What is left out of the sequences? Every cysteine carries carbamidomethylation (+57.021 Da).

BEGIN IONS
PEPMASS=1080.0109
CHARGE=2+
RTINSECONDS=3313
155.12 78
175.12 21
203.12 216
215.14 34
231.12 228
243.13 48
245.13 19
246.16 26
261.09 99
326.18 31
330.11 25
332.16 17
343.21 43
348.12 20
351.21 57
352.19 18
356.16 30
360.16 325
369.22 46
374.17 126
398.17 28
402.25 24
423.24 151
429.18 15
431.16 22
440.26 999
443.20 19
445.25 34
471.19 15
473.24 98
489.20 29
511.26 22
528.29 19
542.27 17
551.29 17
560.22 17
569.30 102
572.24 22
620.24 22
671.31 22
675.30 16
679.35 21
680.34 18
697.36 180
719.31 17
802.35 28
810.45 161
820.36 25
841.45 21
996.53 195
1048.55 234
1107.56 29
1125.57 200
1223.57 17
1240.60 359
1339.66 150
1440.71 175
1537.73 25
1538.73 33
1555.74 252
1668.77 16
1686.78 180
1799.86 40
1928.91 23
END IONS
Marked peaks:
y2 +RA: 246.16
y3 +P: 343.21
y4 +P: 440.26
y5 +E: 569.30
y6 +Q: 697.36
y7 +I: 810.45
y8 +W: 996.53
y9 +E: 1125.57
y10 +D: 1240.60
y11 +V: 1339.66
y12 +T: 1440.71
y13 +D: 1555.74
y14 +M: 1686.78
y15 +L: 1799.86
y16 +E: 1928.91
b2 +VM: 231.12
b3 +E: 360.16
b4 +L: 473.24
b6 +MD: 719.31
b7 +T: 820.36
y3-NH3: 326.18
y4-NH3: 423.24
y5-H2O: 551.29
y6-H2O: 679.35
y6-NH3: 680.34
y9-H2O: 1107.56
y10-NH3: 1223.57
y13-H2O: 1537.73
y13-NH3: 1538.73
y14-H2O: 1668.77
b7-H2O: 802.35
a2: 203.12
a3: 332.16
a4: 445.25
int(EL-CO): 215.14
int(EL): 243.13
int(LM): 245.13
int(ME): 261.09
int(MDT-H2O): 330.11
int(MDT): 348.12
int(PPR): 351.21
int(MEL-H2O): 356.16
int(MEL): 374.17
int(DEW): 431.16
int(ELMD): 489.20
Top hit: VMELMDTVDEWIQEPPRA (99%)
Elemental formula: C94H147N23O31S2; Calculated mass: 2158.0075 Da; Mass error: -0.1 ppm; Intensity explained: 88%; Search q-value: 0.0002; Source protein: Elongation factor Tu (tuf, A0A2A6EK37); Location: 190-207; Protein's organism: Prevotella intermedia; Neutral mass: 2158.007 Da; Termini: one end was not made by the enzyme; Order not fixed by the main ion series: V1-M2, R17-A18

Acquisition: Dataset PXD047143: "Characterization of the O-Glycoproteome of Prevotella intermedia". The sample originates from Prevotella intermedia ATCC 25611 = DSM 20706. Conditions of this sample: strain: ATCC 25611. Proteins were subjected to digestion with trypsin. Instrument used: Orbitrap Fusion Lumos.